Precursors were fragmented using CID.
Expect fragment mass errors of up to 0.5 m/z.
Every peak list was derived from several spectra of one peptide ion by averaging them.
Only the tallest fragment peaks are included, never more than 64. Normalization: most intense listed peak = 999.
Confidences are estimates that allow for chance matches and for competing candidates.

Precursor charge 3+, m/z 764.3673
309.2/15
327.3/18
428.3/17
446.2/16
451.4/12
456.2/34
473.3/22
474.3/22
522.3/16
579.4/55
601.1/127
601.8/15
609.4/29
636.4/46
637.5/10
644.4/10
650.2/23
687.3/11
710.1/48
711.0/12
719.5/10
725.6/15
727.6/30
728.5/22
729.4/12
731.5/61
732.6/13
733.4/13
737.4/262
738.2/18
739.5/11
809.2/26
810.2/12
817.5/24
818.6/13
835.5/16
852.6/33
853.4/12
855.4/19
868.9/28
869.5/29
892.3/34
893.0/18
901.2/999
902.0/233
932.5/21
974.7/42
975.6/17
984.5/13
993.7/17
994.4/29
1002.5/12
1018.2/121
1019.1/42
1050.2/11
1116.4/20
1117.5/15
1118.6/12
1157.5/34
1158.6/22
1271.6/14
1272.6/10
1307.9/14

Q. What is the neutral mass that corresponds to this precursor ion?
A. 2290.080 Da, the result of (m/z minus 1.00728) times 3.

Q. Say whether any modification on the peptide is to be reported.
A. Yes, the following: oxidation on M9.

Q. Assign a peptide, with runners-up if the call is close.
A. {"QQSFPSVVM(ox)NPQDAHSAYIR": 0.99}

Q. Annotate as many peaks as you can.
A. 609.4 is y5, 817.5 is y7, 932.5 is y8, 1157.5 is y10, 579.4 is y10 2+, 636.4 is y11 2+, 710.1 is y12 2+, 809.2 is y14 2+, 852.6 is y15 2+, 901.2 is y16 2+, 601.1 is y16 3+, 974.7 is y17 2+, 650.2 is y17 3+, 1018.2 is y18 2+, 737.4 is b13 2+, 473.3 is b4-H2O, 818.6 is y7 M+1, 1158.6 is y10 M+1

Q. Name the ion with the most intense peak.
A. The signal at m/z 901.2 is annotated y16 2+: the last 16 residues (PSVVMNPQDAHSAYIR), charge 2+.